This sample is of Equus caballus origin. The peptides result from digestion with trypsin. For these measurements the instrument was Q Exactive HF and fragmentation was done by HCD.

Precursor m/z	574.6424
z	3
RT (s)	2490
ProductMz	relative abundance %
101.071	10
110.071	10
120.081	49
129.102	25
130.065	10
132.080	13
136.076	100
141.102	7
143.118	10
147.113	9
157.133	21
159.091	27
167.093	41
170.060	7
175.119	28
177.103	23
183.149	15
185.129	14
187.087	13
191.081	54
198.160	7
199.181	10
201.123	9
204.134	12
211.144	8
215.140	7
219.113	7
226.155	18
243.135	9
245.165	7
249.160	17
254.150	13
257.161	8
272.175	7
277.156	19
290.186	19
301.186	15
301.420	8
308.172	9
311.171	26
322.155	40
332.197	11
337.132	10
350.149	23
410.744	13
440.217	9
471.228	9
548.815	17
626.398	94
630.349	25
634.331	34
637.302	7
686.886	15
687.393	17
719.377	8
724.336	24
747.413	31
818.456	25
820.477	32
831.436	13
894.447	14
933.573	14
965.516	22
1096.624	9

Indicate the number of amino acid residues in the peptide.
A total of 12 residues.

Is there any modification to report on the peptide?
Yes. The peptide carries the following: carbamidomethylation on H7.

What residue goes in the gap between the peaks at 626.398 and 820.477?
The gap comes to 194.079. The residue that fits is histidine (H) with carbamidomethylation, residue mass 194.080.

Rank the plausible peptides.
YWLYYLH[+57.0215]PILQR - probable

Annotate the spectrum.
175.119 → y(1)
626.398 → y(5)
820.477 → y(6)
410.744 → y(6)(2+)
1096.624 → y(8)
548.815 → y(8)(2+)
630.349 → y(9)(2+)
686.886 → y(10)(2+)
350.149 → b(2)
322.155 → a(2)
440.217 → internal-LYY
101.071 → imm Q
110.071 → imm H
136.076 → imm Y
159.091 → imm W
687.393 → y(10)(2+) iso1

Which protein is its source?
Beta-1,4-galactosyltransferase (B4GALT1, A0A3Q2HJJ4), residues 193 to 204.

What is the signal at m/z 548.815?
Peak m/z 548.815 -> y(8)(2+): the last 8 residues (YLHPILQR), charge 2+.

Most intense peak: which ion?
m/z 136.076: imm Y, the immonium ion of tyrosine.

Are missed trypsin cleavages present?
Missed cleavages: none.